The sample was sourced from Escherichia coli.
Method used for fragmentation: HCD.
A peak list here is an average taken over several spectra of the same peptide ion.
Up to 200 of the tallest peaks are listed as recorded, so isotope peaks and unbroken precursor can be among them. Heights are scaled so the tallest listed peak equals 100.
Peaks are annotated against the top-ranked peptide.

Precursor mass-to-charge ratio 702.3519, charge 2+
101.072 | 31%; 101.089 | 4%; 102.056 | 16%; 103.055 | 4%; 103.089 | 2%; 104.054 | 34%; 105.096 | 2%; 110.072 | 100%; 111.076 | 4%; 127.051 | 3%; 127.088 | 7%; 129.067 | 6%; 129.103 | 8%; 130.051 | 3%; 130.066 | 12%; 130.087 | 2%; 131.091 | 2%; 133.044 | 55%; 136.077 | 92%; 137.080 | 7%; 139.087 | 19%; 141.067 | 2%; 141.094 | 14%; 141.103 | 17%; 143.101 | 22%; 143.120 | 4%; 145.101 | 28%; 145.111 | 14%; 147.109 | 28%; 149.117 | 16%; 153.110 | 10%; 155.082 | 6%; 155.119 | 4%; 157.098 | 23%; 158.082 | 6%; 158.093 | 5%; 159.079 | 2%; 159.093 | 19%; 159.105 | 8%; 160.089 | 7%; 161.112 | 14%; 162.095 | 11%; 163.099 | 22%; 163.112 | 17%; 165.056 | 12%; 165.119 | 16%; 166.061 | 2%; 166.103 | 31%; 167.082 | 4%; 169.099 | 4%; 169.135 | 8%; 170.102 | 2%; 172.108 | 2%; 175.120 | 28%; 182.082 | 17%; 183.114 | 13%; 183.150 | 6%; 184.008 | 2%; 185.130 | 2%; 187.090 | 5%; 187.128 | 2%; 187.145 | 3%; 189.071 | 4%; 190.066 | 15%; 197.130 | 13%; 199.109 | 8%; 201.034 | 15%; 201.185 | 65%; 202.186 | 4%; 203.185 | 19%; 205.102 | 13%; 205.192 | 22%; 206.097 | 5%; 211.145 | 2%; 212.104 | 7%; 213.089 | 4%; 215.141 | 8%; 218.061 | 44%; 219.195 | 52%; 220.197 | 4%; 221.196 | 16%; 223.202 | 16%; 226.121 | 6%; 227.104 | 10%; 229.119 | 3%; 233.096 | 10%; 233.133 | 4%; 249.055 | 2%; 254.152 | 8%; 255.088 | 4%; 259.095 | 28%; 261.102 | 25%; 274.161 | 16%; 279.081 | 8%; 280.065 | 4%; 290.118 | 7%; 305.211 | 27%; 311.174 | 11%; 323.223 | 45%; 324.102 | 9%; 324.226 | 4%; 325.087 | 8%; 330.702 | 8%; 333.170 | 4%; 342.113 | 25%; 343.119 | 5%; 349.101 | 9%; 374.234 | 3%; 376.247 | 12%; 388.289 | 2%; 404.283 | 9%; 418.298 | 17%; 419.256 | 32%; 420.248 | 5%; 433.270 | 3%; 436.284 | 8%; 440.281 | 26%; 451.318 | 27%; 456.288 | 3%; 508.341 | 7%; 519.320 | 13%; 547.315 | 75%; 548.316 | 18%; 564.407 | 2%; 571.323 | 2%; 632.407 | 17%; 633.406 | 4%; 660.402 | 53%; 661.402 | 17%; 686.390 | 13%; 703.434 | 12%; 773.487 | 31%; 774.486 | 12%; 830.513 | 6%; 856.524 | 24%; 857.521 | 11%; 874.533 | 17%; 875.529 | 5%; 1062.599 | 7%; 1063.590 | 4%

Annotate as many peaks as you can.
ion	m/z
imm Q	101.072
imm M	104.054
imm C(cam)	133.044
imm Y	136.077
imm Y 13C	137.080
y1	182.082
internal TMG	290.118
whole tag	305.211
y2-H2O	324.102
y2	342.113
y2 13C	343.119
internal MGC[+57.0215]	349.101
b1	419.256
internal QILT	456.288
a2	519.320
b2	547.315
b2 13C	548.316
a3	632.407
a3 13C	633.406
b3	660.402
b3 13C	661.402
b4	773.487
b4 13C	774.486
b5-H2O	856.524
b5-H2O 13C	857.521
b5	874.533
b5 13C	875.529
b7	1062.599
b7 13C	1063.590

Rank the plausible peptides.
{"[+304.2054]-NQILTMGC[+57.0215]Y": "99%"}

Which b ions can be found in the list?
b1, b2, b3, b4, b5 and b7.